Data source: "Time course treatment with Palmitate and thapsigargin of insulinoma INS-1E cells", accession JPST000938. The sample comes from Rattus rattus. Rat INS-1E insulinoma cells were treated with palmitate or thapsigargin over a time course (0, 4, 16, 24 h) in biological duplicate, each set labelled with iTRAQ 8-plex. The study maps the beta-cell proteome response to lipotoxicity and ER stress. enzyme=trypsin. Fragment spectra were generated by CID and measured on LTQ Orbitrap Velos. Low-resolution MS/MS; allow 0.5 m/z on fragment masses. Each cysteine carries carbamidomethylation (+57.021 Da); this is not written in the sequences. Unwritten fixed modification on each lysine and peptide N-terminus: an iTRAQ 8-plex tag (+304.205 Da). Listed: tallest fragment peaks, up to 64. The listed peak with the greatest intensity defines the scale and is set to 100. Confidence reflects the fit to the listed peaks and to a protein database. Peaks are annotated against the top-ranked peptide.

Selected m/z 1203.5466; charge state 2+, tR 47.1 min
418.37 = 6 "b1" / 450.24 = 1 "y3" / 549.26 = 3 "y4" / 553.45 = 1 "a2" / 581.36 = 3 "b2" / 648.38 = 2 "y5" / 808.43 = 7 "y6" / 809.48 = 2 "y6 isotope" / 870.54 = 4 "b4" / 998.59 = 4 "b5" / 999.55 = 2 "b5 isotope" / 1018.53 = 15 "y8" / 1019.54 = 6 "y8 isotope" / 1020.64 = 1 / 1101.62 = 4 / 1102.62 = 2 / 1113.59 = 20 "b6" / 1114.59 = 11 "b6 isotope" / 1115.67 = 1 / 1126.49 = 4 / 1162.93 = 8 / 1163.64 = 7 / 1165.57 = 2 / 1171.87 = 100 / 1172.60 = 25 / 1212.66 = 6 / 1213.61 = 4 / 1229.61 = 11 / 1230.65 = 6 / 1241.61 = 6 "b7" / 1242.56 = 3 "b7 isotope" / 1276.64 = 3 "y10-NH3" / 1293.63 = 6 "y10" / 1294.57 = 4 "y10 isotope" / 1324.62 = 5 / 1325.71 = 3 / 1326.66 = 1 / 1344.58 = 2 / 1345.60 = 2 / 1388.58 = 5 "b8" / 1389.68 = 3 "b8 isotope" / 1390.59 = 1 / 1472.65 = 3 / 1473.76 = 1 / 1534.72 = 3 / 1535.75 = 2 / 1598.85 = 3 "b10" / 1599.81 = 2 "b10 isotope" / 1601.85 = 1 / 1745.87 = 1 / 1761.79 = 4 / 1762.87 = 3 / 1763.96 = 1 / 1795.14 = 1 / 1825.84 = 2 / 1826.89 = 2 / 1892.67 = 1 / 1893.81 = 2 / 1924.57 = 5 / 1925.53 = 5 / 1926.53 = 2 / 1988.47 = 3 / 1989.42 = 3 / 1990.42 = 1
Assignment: LYCEQDQM[Oxidation]PICVVCDR
Match confidence: very high, 99%
Molecular formula: C92[13C]7H160N27[15N]O33S4; Theoretical neutral mass: 2405.0791 Da; Precursor error: -0.2 ppm; Matched intensity: 33%; Bond coverage: 11 of 15; Measured neutral mass: 2405.079 Da; Order not shown by the fragments: C3-E4, P9-I10, C14-R16